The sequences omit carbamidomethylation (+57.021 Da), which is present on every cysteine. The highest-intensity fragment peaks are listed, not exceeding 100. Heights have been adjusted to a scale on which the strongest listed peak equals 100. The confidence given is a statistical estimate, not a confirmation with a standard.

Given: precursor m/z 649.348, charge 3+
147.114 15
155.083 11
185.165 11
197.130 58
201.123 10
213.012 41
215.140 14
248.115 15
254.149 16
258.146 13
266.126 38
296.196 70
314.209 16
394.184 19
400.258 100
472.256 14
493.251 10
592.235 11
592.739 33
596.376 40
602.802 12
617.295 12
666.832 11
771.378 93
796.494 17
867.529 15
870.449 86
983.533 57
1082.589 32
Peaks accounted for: y(1) +K at 147.114 | y(4) +PGV at 400.258 | y(6) +PV at 596.376 | y(8) +TV at 796.494 | y(9) +A at 867.529 | b(3) +GAH at 266.126 | b(5) +GA at 394.184 | b(6) +V at 493.251 | b(3)-18 at 248.115 | b(13)-18(2+) at 617.295 | b(14)-18(2+) at 666.832 | internal VPG at 254.149 | internal VPV at 296.196
Proposed peptide: GAHGAVAYTNHATVPVPGVK (prob. 90%)
Molecular formula: C87H136N26O25
Intensity explained: 43%
Backbone bonds with an ion: 8 of 19
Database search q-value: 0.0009
Source protein: CscK, fructokinase (cscK, Q57FQ6)
Taxon: Brucella abortus

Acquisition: Species of origin: Brucella abortus. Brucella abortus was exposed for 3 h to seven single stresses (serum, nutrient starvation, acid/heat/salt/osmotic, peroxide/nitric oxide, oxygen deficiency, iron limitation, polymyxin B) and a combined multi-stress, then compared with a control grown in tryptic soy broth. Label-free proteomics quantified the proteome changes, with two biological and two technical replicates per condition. Recorded for this sample: strain: 104-M; material: cells. The peptides come from proteins digested with trypsin. Acquisition was done on Q Exactive.